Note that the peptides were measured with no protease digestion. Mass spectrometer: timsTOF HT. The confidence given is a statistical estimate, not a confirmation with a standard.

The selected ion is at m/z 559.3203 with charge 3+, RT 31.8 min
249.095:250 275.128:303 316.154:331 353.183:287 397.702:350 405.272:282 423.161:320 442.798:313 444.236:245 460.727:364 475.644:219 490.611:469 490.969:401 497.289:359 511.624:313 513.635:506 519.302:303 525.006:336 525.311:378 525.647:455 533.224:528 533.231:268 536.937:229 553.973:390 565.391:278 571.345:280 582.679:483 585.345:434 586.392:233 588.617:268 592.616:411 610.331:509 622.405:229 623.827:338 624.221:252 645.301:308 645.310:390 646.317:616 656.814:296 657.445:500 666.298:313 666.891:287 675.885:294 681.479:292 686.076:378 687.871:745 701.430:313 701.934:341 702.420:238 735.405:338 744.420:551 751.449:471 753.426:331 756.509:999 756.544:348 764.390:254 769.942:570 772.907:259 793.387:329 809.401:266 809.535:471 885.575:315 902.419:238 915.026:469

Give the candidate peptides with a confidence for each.
HHEQLFQVARKLLG, probability 99%

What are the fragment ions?
* 275.13 = b(2)
* 460.73 = b(7)++
* 513.64 = y(13)+++
* 586.39 = y(5)
* 623.83 = b(10)++
* 645.31 = b(5)
* 657.45 = y(6)
* 687.87 = b(11)++
* 735.41 = b(12)-H2O++
* 744.42 = b(12)++
* 756.51 = y(7)
* 769.94 = y(13)++
* 902.42 = b(7)-H2O